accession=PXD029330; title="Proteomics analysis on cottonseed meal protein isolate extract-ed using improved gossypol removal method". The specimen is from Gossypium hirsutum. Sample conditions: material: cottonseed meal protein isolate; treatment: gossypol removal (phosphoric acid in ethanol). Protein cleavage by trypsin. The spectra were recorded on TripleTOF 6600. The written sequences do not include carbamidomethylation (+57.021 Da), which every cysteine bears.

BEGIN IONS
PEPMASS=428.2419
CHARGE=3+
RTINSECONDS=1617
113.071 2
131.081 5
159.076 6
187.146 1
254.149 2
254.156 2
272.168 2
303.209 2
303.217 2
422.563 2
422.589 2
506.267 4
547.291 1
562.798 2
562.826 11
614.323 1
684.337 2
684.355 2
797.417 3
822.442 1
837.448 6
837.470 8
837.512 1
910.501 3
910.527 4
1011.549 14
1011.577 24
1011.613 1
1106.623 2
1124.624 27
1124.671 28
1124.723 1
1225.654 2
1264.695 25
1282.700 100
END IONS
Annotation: y2 (303.217) | y4 (547.291) | y5 (684.337) | y6 (797.417) | y7 (910.501) | y8 (1011.549) | y9 (1124.624) | y9²⁺ (562.826) | b2 (159.076) | y9-H2O (1106.623) | b3-H2O (254.149) | a2 (131.081) | precursor-NH3³⁺ (422.563) | precursor (1282.700)
Candidates:
- GTLTLIHEDKR | confident
Elemental formula: C55H95N17O18 | Calculated mass: 1281.7041 Da | Matched intensity: 59% | Bonds covered: 7 of 10 | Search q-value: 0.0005 | Residues whose order the peaks leave open: G1-T2, E8-D9, K10-R11